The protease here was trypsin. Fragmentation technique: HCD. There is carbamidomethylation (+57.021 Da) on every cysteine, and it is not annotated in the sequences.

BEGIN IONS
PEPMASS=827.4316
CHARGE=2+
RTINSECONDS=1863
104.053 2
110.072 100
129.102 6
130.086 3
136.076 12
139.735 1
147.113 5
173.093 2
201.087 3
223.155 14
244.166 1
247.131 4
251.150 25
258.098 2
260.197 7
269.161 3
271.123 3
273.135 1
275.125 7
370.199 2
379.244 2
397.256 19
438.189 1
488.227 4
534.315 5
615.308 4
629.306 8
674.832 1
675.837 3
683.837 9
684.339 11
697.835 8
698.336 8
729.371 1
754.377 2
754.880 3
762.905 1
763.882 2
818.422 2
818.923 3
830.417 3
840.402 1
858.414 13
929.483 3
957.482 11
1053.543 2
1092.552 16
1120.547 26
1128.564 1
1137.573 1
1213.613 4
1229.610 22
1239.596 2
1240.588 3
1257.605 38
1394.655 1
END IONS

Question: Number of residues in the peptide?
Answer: It contains 14 residues.

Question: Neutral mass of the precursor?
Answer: The calculation (m/z − 1.00728) × 2 returns 1652.849 Da.

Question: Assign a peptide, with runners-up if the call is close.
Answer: EAMRIGAEVYHHLK - 99%

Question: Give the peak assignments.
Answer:
y1: 147.11
y2: 260.20
y3: 397.26
y4: 534.32
y9: 1053.54
y13^2+: 762.91
b2: 201.09
b4: 488.23
b7: 729.37
b8: 858.41
b9: 957.48
b10: 1120.55
b11: 1257.61
b11^2+: 629.31
b12: 1394.66
b12^2+: 697.84
b13^2+: 754.38
y1-H2O: 129.10
y1-NH3: 130.09
y3-H2O: 379.24
b8-H2O: 840.40
b11-H2O: 1239.60
b11-NH3: 1240.59
a2: 173.09
a8: 830.42
a9: 929.48
a10: 1092.55
a11: 1229.61
precursor-H2O^2+: 818.42
precursor-NH3^2+: 818.92
int HL-CO: 223.16
int HH-CO: 247.13
int HL: 251.15
int HH: 275.13
int YHH: 438.19
imm M: 104.05
imm H: 110.07
imm Y: 136.08
b12^2+ iso1: 698.34
b13^2+ iso1: 754.88

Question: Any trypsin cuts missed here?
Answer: 1 skipped, after R4.